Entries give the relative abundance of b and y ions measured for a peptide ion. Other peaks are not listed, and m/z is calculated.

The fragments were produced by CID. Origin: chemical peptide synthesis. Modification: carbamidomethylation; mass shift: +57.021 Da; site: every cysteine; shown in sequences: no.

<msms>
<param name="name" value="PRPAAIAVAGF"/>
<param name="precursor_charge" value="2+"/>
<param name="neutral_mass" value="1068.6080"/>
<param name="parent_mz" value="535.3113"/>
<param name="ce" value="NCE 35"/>
<mass_to_charge>166.086 223.108 254.161 294.145 303.690 339.208 351.214 388.742 393.213 422.251 424.261 452.772 464.250 493.288 577.334 606.372 648.372 677.409 719.409 776.478 816.461 847.515 904.536 972.562</mass_to_charge>
<rel_int>250 210 90 330 20 320 20 999 120 60 609 829 170 130 30 280 20 480 70 859 110 430 350 10</rel_int>
<ion>"y1" "y2" "b2" "y3" "b6(2+)" "b7(2+)" "b3" "b8(2+)" "y4" "b4" "b9(2+)" "b10(2+)" "y5" "b5" "y6" "b6" "y7" "b7" "y8" "b8" "y9" "b9" "b10" "y10"</ion>
</msms>

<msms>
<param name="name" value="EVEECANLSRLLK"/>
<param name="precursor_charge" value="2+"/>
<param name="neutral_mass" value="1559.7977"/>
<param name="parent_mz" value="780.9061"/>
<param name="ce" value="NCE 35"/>
<mass_to_charge>260.197 373.281 529.382 537.808 594.769 602.329 616.414 651.311 666.851 707.853 716.385 718.271 729.498 843.541 914.578 945.398 1074.609 1188.531 1203.651 1301.615 1332.694 1414.699</mass_to_charge>
<rel_int>222 222 333 555 666 888 777 333 999 111 888 111 444 555 555 222 666 333 333 555 111 888</rel_int>
<ion>"y2" "y3" "y4" "y9(2+)" "b10(2+)" "y10(2+)" "y5" "b11(2+)" "y11(2+)" "b12(2+)" "y12(2+)" "b6" "y6" "y7" "y8" "b8" "y9" "b10" "y10" "b11" "y11" "b12"</ion>
</msms>

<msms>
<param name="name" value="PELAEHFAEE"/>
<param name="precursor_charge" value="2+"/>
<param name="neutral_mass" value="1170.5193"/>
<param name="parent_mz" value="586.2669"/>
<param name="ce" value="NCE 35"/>
<mass_to_charge>227.103 277.103 339.166 340.187 348.140 411.224 412.701 448.219 473.219 495.209 512.740 537.741 540.266 632.267 677.325 761.310 824.394 832.347 895.431 945.431 1024.473 1074.474</mass_to_charge>
<rel_int>130 40 20 110 60 70 100 90 50 80 999 50 80 120 180 70 140 160 340 290 190 50</rel_int>
<ion>"b2" "y2" "b6(2+)" "b3" "y3" "b4" "b7(2+)" "b8(2+)" "y8(2+)" "y4" "b9(2+)" "y9(2+)" "b5" "y5" "b6" "y6" "b7" "y7" "b8" "y8" "b9" "y9"</ion>
</msms>

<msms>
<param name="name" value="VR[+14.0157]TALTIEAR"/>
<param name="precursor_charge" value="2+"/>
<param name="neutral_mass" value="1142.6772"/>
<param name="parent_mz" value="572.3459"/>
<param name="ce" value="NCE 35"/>
<mass_to_charge>175.119 246.156 270.192 278.184 295.169 328.708 371.240 375.199 385.250 437.753 442.277 449.771 485.290 488.283 522.812 555.361 589.330 656.409 702.414 769.493 773.452 874.499 898.536 969.573</mass_to_charge>
<rel_int>100 440 50 10 10 50 40 40 40 10 50 40 50 70 30 200 140 90 110 210 170 470 999 300</rel_int>
<ion>"y1" "y2" "b2" "b5(2+)" "y5(2+)" "b6(2+)" "b3" "y3" "b7(2+)" "y8(2+)" "b4" "b8(2+)" "b9(2+)" "y4" "y9(2+)" "b5" "y5" "b6" "y6" "b7" "y7" "y8" "b8" "b9"</ion>
</msms>

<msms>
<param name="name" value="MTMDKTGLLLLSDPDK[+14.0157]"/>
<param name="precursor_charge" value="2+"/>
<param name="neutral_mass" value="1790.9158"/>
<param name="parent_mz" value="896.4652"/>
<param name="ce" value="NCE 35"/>
<mass_to_charge>276.155 373.208 457.763 479.163 488.235 496.251 514.305 542.816 552.793 575.267 593.340 607.258 609.335 652.851 657.387 688.351 708.305 710.365 714.901 758.891 765.327 780.421 801.435 816.405 830.945 878.411 914.519 991.495 1027.603 1084.625 1104.579 1185.672 1217.663 1304.695 1313.767 1419.722 1428.794 1559.835 1631.802</mass_to_charge>
<rel_int>10 749 10 160 80 10 10 20 40 160 60 90 20 70 280 330 290 60 130 40 160 130 380 30 150 919 340 240 160 789 250 719 240 120 160 999 80 30 150</rel_int>
<ion>"y2" "y3" "y8(2+)" "b4" "y4" "b9(2+)" "y9(2+)" "y10(2+)" "b10(2+)" "y5" "y11(2+)" "b5" "b11(2+)" "b12(2+)" "y12(2+)" "y6" "b6" "b13(2+)" "y13(2+)" "b14(2+)" "b7" "y14(2+)" "y7" "b15(2+)" "y15(2+)" "b8" "y8" "b9" "y9" "y10" "b10" "y11" "b11" "b12" "y12" "b13" "y13" "y14" "b15"</ion>
</msms>

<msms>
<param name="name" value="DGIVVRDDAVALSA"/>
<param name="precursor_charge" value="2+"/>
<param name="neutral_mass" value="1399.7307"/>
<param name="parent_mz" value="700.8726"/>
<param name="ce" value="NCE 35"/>
<mass_to_charge>286.140 290.171 361.208 385.208 460.277 471.238 484.277 508.772 520.772 531.314 556.291 558.306 612.833 614.848 640.378 643.359 646.341 656.349 755.405 761.368 870.432 917.469 941.469 1016.537 1040.537 1111.574 1115.605 1224.658 1228.690</mass_to_charge>
<rel_int>20 50 100 20 30 20 30 20 90 30 709 40 599 90 40 70 20 999 30 10 30 30 90 30 430 330 30 120 40</rel_int>
<ion>"b3" "y3" "y4" "b4" "y5" "b9(2+)" "b5" "y10(2+)" "b10(2+)" "y6" "b11(2+)" "y11(2+)" "b12(2+)" "y12(2+)" "b6" "y13(2+)" "y7" "b13(2+)" "b7" "y8" "b8" "y9" "b9" "y10" "b10" "b11" "y11" "b12" "y12"</ion>
</msms>

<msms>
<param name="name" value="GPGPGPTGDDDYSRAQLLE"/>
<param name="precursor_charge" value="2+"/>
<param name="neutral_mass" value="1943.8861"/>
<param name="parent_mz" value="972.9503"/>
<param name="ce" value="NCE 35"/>
<mass_to_charge>309.156 366.177 374.229 502.287 547.777 564.278 605.291 621.299 662.804 686.792 691.315 722.310 729.425 736.326 741.839 786.340 790.365 816.457 818.876 842.882 851.353 867.402 895.913 899.424 944.440 966.380 979.521 1094.548 1129.443 1209.575 1216.475 1324.602 1372.576 1381.623 1443.614 1482.671 1571.672 1579.724 1636.745 1733.798 1790.819</mass_to_charge>
<rel_int>10 40 20 20 20 40 20 20 10 30 30 40 80 110 30 180 120 150 70 440 160 889 989 999 110 20 210 220 30 200 20 50 40 130 40 20 20 100 40 10 40</rel_int>
<ion>"b4" "b5" "y3" "y4" "y9(2+)" "b7" "y10(2+)" "b8" "y11(2+)" "b14(2+)" "y12(2+)" "b15(2+)" "y6" "b9" "y13(2+)" "b16(2+)" "y14(2+)" "y7" "y15(2+)" "b17(2+)" "b10" "y16(2+)" "y17(2+)" "b18(2+)" "y18(2+)" "b11" "y8" "y9" "b12" "y10" "b13" "y11" "b14" "y12" "b15" "y13" "b16" "y14" "y15" "y16" "y17"</ion>
</msms>

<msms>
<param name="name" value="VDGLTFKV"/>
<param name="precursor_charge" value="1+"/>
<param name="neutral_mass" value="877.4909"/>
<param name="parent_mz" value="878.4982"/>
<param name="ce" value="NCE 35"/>
<mass_to_charge>272.124 385.208 393.250 486.256 494.297 633.324 664.403 761.419 779.430</mass_to_charge>
<rel_int>20 20 120 70 150 280 999 400 170</rel_int>
<ion>"b3" "b4" "y3" "b5" "y4" "b6" "y6" "b7" "y7"</ion>
</msms>

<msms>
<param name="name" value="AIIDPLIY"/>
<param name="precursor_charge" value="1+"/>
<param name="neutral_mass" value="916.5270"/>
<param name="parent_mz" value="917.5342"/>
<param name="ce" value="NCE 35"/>
<mass_to_charge>413.239 505.302 510.292 620.329 623.376 733.413 736.460</mass_to_charge>
<rel_int>10 140 40 50 260 20 999</rel_int>
<ion>"b4" "y4" "b5" "y5" "b6" "y6" "b7"</ion>
</msms>

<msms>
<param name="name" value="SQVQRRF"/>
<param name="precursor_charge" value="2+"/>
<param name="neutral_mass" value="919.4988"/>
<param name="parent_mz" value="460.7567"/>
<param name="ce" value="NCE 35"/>
<mass_to_charge>216.098 315.166 322.187 378.217 417.241 443.225 599.326</mass_to_charge>
<rel_int>699 200 200 599 200 999 100</rel_int>
<ion>"b2" "b3" "y2" "b6(2+)" "y6(2+)" "b4" "b5"</ion>
</msms>

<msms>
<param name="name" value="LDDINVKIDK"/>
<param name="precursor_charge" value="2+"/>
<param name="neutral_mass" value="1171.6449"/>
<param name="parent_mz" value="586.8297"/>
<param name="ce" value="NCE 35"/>
<mass_to_charge>229.118 262.140 301.697 344.145 358.719 375.224 399.721 415.261 456.263 457.229 472.774 503.319 513.777 530.288 571.272 602.387 670.341 716.430 798.436 829.514 911.520 944.541 1026.547 1059.568</mass_to_charge>
<rel_int>71 81 40 242 50 141 30 131 91 91 999 182 141 444 50 121 91 434 61 182 121 212 202 50</rel_int>
<ion>"b2" "y2" "y5(2+)" "b3" "y6(2+)" "y3" "b7(2+)" "y7(2+)" "b8(2+)" "b4" "y8(2+)" "y4" "b9(2+)" "y9(2+)" "b5" "y5" "b6" "y6" "b7" "y7" "b8" "y8" "b9" "y9"</ion>
</msms>

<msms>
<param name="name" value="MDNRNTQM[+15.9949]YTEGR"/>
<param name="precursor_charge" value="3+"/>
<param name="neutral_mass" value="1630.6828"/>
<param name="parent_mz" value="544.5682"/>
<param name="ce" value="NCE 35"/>
<mass_to_charge>175.119 231.619 232.140 247.075 259.113 313.151 316.134 361.118 366.658 386.668 430.688 450.698 462.231 501.221 504.205 517.219 558.243 585.737 625.294 631.262 636.294 693.315 700.782 729.293 732.309 750.828 772.329 860.368 900.388</mass_to_charge>
<rel_int>80 40 240 160 40 100 40 260 120 260 639 220 799 300 659 659 60 140 999 160 240 739 160 120 200 899 899 320 60</rel_int>
<ion>"y1" "y4(2+)" "y2" "b2" "b4(2+)" "y5(2+)" "b5(2+)" "b3" "b6(2+)" "y6(2+)" "b7(2+)" "y7(2+)" "y4" "y8(2+)" "b8(2+)" "b4" "y9(2+)" "b9(2+)" "y5" "b5" "y10(2+)" "y11(2+)" "b11(2+)" "b12(2+)" "b6" "y12(2+)" "y6" "b7" "y7"</ion>
</msms>

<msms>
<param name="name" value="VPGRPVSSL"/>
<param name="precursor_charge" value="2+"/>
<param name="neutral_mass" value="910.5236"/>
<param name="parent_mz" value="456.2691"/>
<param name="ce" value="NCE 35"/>
<mass_to_charge>197.128 219.134 306.166 390.722 406.735 410.251 502.287 606.372 693.404 715.410 780.436 812.462</mass_to_charge>
<rel_int>20 20 10 40 999 20 20 40 20 110 20 70</rel_int>
<ion>"b2" "y2" "y3" "b8(2+)" "y8(2+)" "b4" "y5" "b6" "b7" "y7" "b8" "y8"</ion>
</msms>

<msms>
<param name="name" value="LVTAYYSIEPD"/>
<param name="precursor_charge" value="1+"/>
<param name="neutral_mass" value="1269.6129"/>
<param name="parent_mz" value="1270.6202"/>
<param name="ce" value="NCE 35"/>
<mass_to_charge>548.308 711.371 723.320 798.403 886.383 911.487 957.420 1040.530 1137.583</mass_to_charge>
<rel_int>20 70 50 70 20 120 30 999 340</rel_int>
<ion>"b5" "b6" "y6" "b7" "y7" "b8" "y8" "b9" "b10"</ion>
</msms>